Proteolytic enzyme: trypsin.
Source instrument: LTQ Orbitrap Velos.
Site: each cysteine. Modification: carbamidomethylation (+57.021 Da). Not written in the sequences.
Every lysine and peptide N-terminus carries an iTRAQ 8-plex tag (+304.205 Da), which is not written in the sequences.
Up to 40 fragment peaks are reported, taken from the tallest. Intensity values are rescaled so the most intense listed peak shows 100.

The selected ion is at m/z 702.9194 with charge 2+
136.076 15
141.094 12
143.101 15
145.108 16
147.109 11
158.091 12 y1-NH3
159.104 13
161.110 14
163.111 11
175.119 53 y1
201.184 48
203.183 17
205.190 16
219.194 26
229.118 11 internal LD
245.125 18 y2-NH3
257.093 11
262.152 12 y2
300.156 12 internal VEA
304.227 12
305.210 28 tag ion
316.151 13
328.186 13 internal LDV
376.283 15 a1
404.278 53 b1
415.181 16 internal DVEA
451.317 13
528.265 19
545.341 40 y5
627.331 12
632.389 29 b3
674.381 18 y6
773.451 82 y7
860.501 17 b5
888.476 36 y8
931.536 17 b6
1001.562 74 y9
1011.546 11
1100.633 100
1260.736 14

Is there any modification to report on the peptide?
Nope.

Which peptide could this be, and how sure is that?
VLDVEALVSR
P(correct): 99%
Also possible: -

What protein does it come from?
COP9 signalosome complex subunit 1 (PTTT1_LOCUS18607, A0A8J9TK59), residues 2 to 11.